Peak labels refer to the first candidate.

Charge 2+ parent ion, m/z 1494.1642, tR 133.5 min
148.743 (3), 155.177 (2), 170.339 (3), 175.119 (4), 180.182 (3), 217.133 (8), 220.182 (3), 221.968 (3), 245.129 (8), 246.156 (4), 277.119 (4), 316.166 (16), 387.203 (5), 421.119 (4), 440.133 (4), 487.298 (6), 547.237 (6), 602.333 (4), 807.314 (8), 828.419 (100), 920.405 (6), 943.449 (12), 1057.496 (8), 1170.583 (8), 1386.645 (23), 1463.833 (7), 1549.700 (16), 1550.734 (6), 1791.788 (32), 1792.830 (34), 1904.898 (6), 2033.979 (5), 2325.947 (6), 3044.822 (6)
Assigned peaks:
175.119 y1
217.133 int(PF-CO)
245.129 int(PF)
246.156 y2
277.119 b2
316.166 int(PFA)
387.203 int(PFAA)
421.119 int(C(cam)ME)
487.298 y4
547.237 int(PFAAC(cam))
602.333 y5
828.419 y7
943.449 y8
1057.496 y9
1170.583 y10
1386.645 y12
1549.700 y13
1791.788 y16
1904.898 y17
Leading candidate: FEPFAAC(cam)MEIGNAYSELNDPEDQLAR
P(correct): 0.99
PTMs: carbamidomethylation on C7
Calculated mass: 2986.3113 Da
Explained intensity: 74%
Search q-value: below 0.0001
Precursor neutral mass: 2986.314 Da

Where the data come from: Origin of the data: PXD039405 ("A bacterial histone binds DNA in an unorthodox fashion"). Sample conditions: organism: Bdellovibrio bacteriovorus; material: cells; extract: whole cell extract; method: Q Exactive, HCD, 120 min gradient. The digestion used trypsin. MS/MS fragmentation: HCD.